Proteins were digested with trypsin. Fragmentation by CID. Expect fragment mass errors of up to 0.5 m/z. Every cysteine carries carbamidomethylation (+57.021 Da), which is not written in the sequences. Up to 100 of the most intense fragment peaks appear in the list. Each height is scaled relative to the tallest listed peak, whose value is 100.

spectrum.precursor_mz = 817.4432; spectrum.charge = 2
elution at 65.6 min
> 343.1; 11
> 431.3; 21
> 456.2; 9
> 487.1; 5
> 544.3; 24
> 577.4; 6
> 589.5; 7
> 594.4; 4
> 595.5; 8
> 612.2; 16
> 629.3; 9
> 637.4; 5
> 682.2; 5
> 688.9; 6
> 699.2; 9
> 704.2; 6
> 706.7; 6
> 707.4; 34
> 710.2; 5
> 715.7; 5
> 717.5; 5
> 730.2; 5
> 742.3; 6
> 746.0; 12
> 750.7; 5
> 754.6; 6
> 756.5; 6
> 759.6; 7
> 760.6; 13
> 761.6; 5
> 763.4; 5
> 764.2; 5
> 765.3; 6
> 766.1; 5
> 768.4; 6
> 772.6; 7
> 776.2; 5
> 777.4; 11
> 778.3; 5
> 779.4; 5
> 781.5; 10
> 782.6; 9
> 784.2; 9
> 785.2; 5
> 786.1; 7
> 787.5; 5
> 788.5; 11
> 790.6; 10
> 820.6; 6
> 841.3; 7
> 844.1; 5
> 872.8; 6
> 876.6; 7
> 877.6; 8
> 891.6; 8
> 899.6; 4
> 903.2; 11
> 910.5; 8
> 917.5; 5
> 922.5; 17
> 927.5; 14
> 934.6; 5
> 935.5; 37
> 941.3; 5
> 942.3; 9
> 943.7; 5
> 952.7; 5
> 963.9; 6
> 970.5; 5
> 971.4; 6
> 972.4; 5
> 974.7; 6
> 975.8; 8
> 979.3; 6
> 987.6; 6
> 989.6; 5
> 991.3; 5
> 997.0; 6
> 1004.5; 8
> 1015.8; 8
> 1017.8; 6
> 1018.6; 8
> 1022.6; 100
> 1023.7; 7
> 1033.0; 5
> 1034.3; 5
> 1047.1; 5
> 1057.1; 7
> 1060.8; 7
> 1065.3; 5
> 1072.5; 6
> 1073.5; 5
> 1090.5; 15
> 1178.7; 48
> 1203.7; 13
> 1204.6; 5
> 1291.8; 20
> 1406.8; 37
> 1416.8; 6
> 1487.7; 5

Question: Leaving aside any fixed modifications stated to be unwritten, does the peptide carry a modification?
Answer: Yes, the peptide carries formylation on K5.

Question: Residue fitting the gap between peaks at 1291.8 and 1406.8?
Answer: Gap of 115.0 observed, consistent with residue mass 115.0 for aspartate (D).

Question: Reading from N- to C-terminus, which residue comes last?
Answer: It is lysine (K).

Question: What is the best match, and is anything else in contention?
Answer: NLDLK[Formyl]SDLYIGGVAK (fairly confident)

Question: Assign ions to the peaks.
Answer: 343.1 is b_3, 431.3 is y_5, 456.2 is b_4, 544.3 is y_6, 594.4 is b_5-H2O, 595.5 is b_5-NH3, 612.2 is b_5, 707.4 is y_7, 760.6 is y_14^2+, 910.5 is b_8-NH3, 917.5 is y_9-H2O, 927.5 is b_8, 935.5 is y_9, 1004.5 is y_10-H2O, 1022.6 is y_10, 1023.7 is y_10 iso1, 1072.5 is b_9-H2O, 1090.5 is b_9, 1178.7 is y_11, 1203.7 is b_10, 1204.6 is b_10 iso1, 1291.8 is y_12, 1406.8 is y_13, 1416.8 is b_13, 1487.7 is b_14

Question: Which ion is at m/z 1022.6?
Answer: At m/z 1022.6: y_10, corresponding to the last 10 residues (SDLYIGGVAK), charge 1+.

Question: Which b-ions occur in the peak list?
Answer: b3, b4, b5, b8, b9, b10, b13 and b14.